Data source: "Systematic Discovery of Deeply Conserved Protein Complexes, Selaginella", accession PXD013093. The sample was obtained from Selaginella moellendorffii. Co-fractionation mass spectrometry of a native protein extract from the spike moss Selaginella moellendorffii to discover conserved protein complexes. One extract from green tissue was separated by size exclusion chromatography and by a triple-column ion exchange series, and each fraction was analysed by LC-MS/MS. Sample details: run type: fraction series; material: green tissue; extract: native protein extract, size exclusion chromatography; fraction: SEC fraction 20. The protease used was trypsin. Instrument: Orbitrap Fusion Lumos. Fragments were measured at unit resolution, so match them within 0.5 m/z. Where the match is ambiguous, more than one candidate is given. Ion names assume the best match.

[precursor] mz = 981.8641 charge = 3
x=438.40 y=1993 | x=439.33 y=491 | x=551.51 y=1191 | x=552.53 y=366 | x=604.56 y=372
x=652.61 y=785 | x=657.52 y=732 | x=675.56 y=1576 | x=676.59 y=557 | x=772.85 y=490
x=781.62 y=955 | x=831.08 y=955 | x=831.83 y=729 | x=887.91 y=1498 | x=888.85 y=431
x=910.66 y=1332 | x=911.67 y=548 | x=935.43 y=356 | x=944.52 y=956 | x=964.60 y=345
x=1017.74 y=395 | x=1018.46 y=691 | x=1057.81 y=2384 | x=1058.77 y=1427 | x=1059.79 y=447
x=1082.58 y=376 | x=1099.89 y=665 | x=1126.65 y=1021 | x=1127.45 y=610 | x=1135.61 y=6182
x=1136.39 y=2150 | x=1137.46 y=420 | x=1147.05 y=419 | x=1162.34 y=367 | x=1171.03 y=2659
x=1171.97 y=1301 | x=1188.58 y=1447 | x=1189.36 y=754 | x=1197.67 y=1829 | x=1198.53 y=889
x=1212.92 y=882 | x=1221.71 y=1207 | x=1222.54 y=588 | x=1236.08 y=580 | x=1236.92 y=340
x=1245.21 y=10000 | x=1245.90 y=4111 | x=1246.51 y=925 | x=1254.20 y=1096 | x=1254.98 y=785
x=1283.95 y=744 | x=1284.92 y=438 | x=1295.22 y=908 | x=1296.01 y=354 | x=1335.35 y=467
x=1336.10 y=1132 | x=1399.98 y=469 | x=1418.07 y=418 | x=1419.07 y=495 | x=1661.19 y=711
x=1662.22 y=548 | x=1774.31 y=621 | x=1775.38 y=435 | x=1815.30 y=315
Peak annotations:
ion	m/z
y3	438.40
y4	551.51
y5	652.61
y6	781.62
y7	910.66
y8	1057.81
y10	1283.95
y20++	1135.61
y21++	1171.03
b5	604.56
b6	675.56
b13	1418.07
b16	1661.19
b16++	831.08
b17	1774.31
b17++	887.91
b18++	944.52
b19++	1017.74
b24++	1335.35
b6-H2O	657.52
b22-H2O++	1188.58
y3 13C	439.33
y4 13C	552.53
b6 13C	676.59
y7 13C	911.67
y8 13C	1058.77
y10 13C	1284.92
b16 13C	1662.22
b17 13C	1775.38
Putative peptide: ELLFTAPGALQYLSGVILFEETLYQK (high)
PTMs: none; Chemical formula: C140H215N29O40; Bond coverage: 12 of 25